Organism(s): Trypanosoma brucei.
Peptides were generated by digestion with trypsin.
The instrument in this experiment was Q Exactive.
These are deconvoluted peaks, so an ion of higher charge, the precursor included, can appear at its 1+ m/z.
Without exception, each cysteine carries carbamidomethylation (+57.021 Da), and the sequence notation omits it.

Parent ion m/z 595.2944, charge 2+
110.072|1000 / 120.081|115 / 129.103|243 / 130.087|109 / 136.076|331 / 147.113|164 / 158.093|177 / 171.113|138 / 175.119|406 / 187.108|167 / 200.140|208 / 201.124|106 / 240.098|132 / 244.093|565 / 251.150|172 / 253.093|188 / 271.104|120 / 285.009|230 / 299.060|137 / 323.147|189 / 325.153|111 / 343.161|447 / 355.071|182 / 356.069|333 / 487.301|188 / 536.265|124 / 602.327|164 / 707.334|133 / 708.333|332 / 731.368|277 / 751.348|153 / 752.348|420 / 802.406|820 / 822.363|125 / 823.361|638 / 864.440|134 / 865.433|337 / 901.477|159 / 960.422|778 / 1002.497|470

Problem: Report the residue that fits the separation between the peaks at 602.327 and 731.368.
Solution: Gap of 129.041 observed, consistent with residue mass 129.043 for glutamate (E).

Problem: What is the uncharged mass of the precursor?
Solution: By the relation M = (m/z − 1.00728) × 2, M is 1188.574 Da.

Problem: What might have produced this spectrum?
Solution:
#1 GGSSVAEDAQLR (very high)

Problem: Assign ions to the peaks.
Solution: 175.119 -> y1 +R, 487.301 -> y4 +AQL, 602.327 -> y5 +D, 731.368 -> y6 +E, 802.406 -> y7 +A, 901.477 -> y8 +V, 158.093 -> y1-NH3, 271.104 -> b4-H2O

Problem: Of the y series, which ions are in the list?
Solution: y1, y4, y5, y6, y7 and y8.